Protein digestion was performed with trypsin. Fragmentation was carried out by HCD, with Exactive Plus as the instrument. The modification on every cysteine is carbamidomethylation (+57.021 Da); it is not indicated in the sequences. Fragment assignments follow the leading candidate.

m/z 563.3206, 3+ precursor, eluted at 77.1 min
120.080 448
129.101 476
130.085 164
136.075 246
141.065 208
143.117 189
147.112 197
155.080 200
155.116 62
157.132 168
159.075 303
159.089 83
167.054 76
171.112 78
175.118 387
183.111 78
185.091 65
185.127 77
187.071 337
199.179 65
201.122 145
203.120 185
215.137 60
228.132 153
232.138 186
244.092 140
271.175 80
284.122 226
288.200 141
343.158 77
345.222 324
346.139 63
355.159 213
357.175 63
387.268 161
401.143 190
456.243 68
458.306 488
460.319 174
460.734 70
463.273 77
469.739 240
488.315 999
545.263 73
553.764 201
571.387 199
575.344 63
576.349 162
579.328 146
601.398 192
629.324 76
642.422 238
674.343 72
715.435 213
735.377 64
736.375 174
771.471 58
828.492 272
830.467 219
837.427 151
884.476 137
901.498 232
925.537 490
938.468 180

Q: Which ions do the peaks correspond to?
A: {"175.118": "y1", "288.200": "y2", "387.268": "y3", "488.315": "y4", "601.398": "y5", "715.435": "y6", "830.467": "y7", "901.498": "y8", "228.132": "b2", "357.175": "b3", "456.243": "b4", "674.343": "b6", "271.175": "y2-NH3", "884.476": "y8-NH3", "343.158": "internal NEV", "120.080": "imm. F"}

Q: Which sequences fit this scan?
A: LNEVFAIADNITVLR (good, 90%)

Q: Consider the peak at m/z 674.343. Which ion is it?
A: m/z 674.343, ion b6, the first 6 residues (LNEVFA), charge 1+.

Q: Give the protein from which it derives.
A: Xylose import ATP-binding protein XylG (xylG, Q2RGX2), residues 203 to 217.

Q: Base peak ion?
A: The peak at m/z 488.315 is y4: the last 4 residues (TVLR), charge 1+.